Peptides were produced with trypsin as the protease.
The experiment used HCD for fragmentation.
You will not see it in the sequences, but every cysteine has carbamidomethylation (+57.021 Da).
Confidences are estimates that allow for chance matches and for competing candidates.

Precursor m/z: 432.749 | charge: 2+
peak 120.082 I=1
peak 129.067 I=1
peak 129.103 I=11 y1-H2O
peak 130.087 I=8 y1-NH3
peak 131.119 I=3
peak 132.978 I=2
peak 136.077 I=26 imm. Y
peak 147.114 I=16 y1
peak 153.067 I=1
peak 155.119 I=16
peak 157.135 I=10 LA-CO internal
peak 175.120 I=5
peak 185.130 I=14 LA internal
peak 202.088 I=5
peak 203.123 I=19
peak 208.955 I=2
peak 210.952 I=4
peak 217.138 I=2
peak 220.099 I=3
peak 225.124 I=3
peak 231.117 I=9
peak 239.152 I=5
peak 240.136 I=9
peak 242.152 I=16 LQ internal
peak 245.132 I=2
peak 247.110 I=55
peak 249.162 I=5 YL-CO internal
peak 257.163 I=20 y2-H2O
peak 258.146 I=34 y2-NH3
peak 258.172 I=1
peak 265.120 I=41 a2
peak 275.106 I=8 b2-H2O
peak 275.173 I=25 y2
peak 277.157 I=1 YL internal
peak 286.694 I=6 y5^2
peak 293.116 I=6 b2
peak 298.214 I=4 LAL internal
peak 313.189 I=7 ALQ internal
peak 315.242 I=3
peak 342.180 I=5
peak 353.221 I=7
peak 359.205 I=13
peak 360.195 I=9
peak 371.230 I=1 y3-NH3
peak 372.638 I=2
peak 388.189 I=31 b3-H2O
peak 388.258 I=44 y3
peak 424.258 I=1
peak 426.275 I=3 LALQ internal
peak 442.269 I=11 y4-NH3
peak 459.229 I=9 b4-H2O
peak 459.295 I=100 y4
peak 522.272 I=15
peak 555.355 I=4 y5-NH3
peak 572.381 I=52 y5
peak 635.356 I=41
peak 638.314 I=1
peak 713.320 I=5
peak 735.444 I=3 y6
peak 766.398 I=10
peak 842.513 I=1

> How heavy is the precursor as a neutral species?
The neutral mass is 863.483 Da, from (m/z − 1.00728) × 2.

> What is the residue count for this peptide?
It has 7 residues.

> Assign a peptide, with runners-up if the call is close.
EYLALQK - very high, 99%

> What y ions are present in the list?
y1, y2, y3, y4, y5 and y6.

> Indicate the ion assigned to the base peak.
m/z 459.295 is labelled y4, which refers to the last 4 residues (ALQK), charge 1+.

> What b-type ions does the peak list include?
b2.

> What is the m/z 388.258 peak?
For m/z 388.258, the assignment is y3: the last 3 residues (LQK), charge 1+.